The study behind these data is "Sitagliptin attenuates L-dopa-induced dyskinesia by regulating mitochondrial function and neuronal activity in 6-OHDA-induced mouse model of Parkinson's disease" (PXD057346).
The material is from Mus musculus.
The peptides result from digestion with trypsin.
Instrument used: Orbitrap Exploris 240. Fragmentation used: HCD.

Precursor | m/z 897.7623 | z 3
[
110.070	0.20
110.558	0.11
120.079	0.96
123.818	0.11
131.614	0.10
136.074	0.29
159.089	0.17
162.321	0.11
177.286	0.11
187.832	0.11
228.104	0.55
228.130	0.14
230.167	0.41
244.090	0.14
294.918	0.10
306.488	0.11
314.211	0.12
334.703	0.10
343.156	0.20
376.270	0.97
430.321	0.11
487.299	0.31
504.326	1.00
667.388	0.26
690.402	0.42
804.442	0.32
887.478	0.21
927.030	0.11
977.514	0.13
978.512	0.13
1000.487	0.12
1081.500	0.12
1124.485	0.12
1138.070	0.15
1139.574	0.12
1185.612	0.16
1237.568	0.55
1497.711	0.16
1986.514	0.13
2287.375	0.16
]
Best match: INDFFLRSEDLFNEM[+15.9949]NWQK[+229.1629]
Confidence: 0.90
Runners-up: nothing close
Modified residues: oxidation on M15 and a TMT 6/10/11-plex tag on K19
Chemical formula: C119[13C]4H180N29[15N]O36S
Theoretical neutral mass: 2690.3002 Da
Share of listed intensity explained: 60%
Bonds covered: 8 of 18
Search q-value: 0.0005
Source protein: Inositol 1,4,5-trisphosphate-gated calcium channel ITPR1 (Itpr1, P11881)
Protein positions: 2239-2257
Residues whose order the peaks leave open: I1-N2, F4-D10, L11-F12, N13-M15
Fragment matches: imm F (120.079) | imm W (159.089) | b2 (228.130) | cleaved tag (230.167) | int NE (244.090) | b3 (343.156) | y1 (376.270) | y2-NH3 (487.299) | y2 (504.326) | y3 (690.402) | y4 (804.442) | y5-CH4SO (887.478) | b10 (1237.568) | b12 (1497.711)